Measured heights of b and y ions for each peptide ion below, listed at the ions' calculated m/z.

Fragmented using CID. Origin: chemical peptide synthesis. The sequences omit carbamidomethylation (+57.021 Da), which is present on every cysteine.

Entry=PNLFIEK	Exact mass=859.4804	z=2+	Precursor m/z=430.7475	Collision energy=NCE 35
147.113 ... 12% <y1>
212.103 ... 56% <b2>
276.155 ... 18% <y2>
325.187 ... 25% <b3>
382.221 ... 4% <y6^2>
389.239 ... 21% <y3>
472.255 ... 14% <b4>
536.308 ... 47% <y4>
585.340 ... 10% <b5>
649.392 ... 100% <y5>
714.382 ... 19% <b6>
763.435 ... 60% <y6>

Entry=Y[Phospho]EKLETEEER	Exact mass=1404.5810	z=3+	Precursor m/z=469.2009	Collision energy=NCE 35
175.119 ... 12% <y1>
217.106 ... 4% <y3^2>
281.627 ... 9% <y4^2>
304.162 ... 32% <y2>
307.633 ... 2% <b4^2>
332.151 ... 100% <y5^2>
372.154 ... 50% <b5^2>
373.080 ... 63% <b2>
396.672 ... 8% <y6^2>
422.678 ... 49% <b6^2>
433.204 ... 100% <y3>
453.214 ... 8% <y7^2>
487.199 ... 34% <b7^2>
501.174 ... 14% <b3>
517.262 ... 59% <y8^2>
551.721 ... 17% <b8^2>
562.247 ... 49% <y4>
581.783 ... 15% <y9^2>
614.259 ... 27% <b4>
616.242 ... 5% <b9^2>
663.294 ... 58% <y5>
743.301 ... 61% <b5>
792.337 ... 4% <y6>
844.349 ... 11% <b6>
973.391 ... 3% <b7>

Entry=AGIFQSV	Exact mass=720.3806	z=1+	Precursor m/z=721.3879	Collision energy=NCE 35
242.150 ... 9% <b3>
333.177 ... 18% <y3>
389.218 ... 24% <b4>
480.245 ... 25% <y4>
517.277 ... 100% <b5>
593.329 ... 6% <y5>
604.309 ... 69% <b6>
650.351 ... 2% <y6>

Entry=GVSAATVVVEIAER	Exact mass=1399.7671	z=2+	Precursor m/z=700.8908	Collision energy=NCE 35
304.162 ... 24% <y2>
375.199 ... 21% <y3>
386.203 ... 7% <b5>
487.251 ... 7% <b6>
488.283 ... 32% <y4>
579.330 ... 2% <y11^2>
586.320 ... 27% <b7>
617.325 ... 38% <y5>
622.846 ... 8% <y12^2>
672.380 ... 14% <y13^2>
685.388 ... 15% <b8>
716.394 ... 46% <y6>
784.456 ... 17% <b9>
815.462 ... 100% <y7>
913.499 ... 16% <b10>
914.531 ... 34% <y8>
1015.578 ... 29% <y9>
1026.583 ... 13% <b11>
1086.615 ... 11% <y10>
1097.620 ... 24% <b12>
1157.652 ... 3% <y11>
1226.663 ... 6% <b13>
1244.684 ... 2% <y12>

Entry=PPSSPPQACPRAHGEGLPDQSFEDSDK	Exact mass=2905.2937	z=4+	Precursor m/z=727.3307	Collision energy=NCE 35
349.172 ... 2% <y3>
464.199 ... 2% <y4>
523.912 ... 6% <b15^3>
542.920 ... 42% <b16^3>
580.614 ... 49% <b17^3>
584.244 ... 51% <y10^2>
593.241 ... 3% <y5>
612.965 ... 3% <b18^3>
651.307 ... 9% <b19^3>
669.296 ... 1% <y12^2>
691.341 ... 2% <b7>
692.333 ... 6% <b13^2>
693.994 ... 11% <b20^3>
715.648 ... 2% <y19^3>
740.310 ... 4% <y6>
762.378 ... 1% <b8>
785.365 ... 3% <b15^2>
813.876 ... 13% <b16^2>
815.041 ... 4% <b23^3>
827.342 ... 7% <y7>
846.715 ... 1% <y23^3>
853.384 ... 4% <b24^3>
870.418 ... 100% <b17^2>
904.737 ... 2% <y25^3>
920.737 ... 4% <b26^3>
922.409 ... 1% <b9>
937.088 ... 4% <y26^3>
955.400 ... 4% <y8>
976.458 ... 3% <b19^2>
1070.427 ... 4% <y9>
1167.480 ... 28% <y10>

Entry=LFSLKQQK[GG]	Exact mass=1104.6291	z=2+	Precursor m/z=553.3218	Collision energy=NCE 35
261.160 ... 41% <b2>
295.189 ... 2% <b5^2>
323.188 ... 2% <y4^2>
348.192 ... 10% <b3>
359.218 ... 5% <b6^2>
379.730 ... 6% <y5^2>
389.214 ... 19% <y2>
423.246 ... 30% <y6^2>
461.276 ... 7% <b4>
496.780 ... 100% <y7^2>
517.273 ... 14% <y3>
589.371 ... 5% <b5>
645.368 ... 29% <y4>
717.429 ... 17% <b6>
758.452 ... 15% <y5>
845.488 ... 95% <b7>
992.552 ... 4% <y7>

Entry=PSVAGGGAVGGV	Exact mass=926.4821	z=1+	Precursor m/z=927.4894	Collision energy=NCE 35
331.198 ... 1% <y4>
412.219 ... 4% <b5>
469.241 ... 3% <b6>
516.278 ... 2% <y7>
526.262 ... 4% <b7>
573.299 ... 9% <y8>
597.299 ... 42% <b8>
644.336 ... 17% <y9>
696.367 ... 100% <b9>
743.405 ... 7% <y10>
753.389 ... 18% <b10>
810.410 ... 26% <b11>

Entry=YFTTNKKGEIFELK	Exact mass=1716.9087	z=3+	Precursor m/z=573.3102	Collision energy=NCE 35
260.197 ... 7% <y2>
311.139 ... 8% <b2>
412.187 ... 2% <b3>
513.234 ... 2% <b4>
535.269 ... 5% <b9^2>
536.308 ... 4% <y4>
591.811 ... 2% <b10^2>
603.348 ... 3% <y10^2>
649.392 ... 3% <y5>
653.872 ... 7% <y11^2>
704.396 ... 100% <y12^2>
729.867 ... 5% <b12^2>
777.930 ... 8% <y13^2>
778.435 ... 6% <y6>
835.456 ... 1% <y7>

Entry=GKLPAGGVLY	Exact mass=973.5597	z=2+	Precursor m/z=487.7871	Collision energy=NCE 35
182.081 ... 37% <y1>
186.124 ... 27% <b2>
295.165 ... 32% <y2>
299.208 ... 22% <b3>
340.708 ... 2% <b8^2>
394.234 ... 2% <y3>
396.261 ... 5% <b4>
397.250 ... 32% <b9^2>
451.255 ... 4% <y4>
467.298 ... 15% <b5>
508.277 ... 7% <y5>
524.319 ... 7% <b6>
579.314 ... 6% <y6>
581.341 ... 5% <b7>
676.366 ... 58% <y7>
680.409 ... 46% <b8>
789.451 ... 52% <y8>
793.493 ... 100% <b9>